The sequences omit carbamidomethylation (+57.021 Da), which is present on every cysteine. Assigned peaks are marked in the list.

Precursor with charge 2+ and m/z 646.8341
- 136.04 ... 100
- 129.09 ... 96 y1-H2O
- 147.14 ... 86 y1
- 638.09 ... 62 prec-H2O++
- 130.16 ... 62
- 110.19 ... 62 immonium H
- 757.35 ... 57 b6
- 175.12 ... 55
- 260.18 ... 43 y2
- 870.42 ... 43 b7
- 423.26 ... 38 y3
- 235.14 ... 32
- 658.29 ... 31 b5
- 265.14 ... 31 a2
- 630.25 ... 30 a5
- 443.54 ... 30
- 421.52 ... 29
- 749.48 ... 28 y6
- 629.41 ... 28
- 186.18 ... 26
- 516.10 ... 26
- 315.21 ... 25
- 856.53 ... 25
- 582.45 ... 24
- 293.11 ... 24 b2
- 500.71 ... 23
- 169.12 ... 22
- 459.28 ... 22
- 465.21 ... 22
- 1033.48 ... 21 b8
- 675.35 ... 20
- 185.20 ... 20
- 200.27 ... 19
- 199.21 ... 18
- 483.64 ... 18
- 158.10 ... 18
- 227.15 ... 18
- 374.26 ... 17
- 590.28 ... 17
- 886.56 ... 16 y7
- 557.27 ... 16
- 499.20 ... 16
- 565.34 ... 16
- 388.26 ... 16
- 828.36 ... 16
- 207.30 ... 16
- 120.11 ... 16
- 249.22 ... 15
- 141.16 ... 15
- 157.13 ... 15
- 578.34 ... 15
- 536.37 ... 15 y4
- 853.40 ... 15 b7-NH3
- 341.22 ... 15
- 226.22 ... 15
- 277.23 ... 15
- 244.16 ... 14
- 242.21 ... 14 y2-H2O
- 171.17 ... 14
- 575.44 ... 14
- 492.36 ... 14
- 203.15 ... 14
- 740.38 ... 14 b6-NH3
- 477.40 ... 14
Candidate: YENHNVIYLK (high)
Chemical formula: C60H89N15O17 | Calculated mass: 1291.6561 Da | Precursor error: -1.9 ppm | Bonds covered: 8 of 9 | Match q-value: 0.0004 | Source protein: Uncharacterized protein (SPN3US_0127, G5DEM0) | Position in protein: 158-167

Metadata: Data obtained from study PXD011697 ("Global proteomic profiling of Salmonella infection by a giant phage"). Source species: Salmonella phage SPN3US. Conditions of this sample: material: cells; medium: M9CA medium with glucose. Enzyme used for proteolysis: trypsin. Instrument used: Orbitrap Fusion Lumos. Fragment masses are of low resolution, good to about 0.5 m/z.